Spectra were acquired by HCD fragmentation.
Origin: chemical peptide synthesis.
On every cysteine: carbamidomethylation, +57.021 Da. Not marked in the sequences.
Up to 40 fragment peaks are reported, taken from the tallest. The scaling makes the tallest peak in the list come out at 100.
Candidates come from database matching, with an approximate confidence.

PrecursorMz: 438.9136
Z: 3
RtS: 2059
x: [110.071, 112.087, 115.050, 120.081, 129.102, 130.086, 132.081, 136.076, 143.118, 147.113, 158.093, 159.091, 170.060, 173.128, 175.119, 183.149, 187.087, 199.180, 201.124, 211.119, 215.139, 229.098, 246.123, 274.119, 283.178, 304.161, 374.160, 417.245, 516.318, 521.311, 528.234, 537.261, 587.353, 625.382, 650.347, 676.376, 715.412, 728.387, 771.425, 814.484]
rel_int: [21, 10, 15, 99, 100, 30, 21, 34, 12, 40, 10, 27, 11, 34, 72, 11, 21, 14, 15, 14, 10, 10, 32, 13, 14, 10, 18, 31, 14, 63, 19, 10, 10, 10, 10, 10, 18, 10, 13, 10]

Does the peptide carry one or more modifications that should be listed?
Nope.

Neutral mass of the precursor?
1313.719 Da, calculated as (m/z − 1.00728) × 3.

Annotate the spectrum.
175.119 y1 +R, 304.161 y2 +E, 417.245 y3 +L, 516.318 y4 +V, 587.353 y5 +A, 715.412 y7 +GA, 814.484 y8 +V, 521.311 y10++ +AR, 274.119 b2 +SW, 728.387 b7, 158.093 y1-NH3, 246.123 a2, 112.087 imm. R-NH3, 159.091 imm. W

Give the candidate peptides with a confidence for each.
SWARVGAAVLER, 99%

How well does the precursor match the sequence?
Calculation gives m/z 438.9141, hence an error of -1.1 ppm.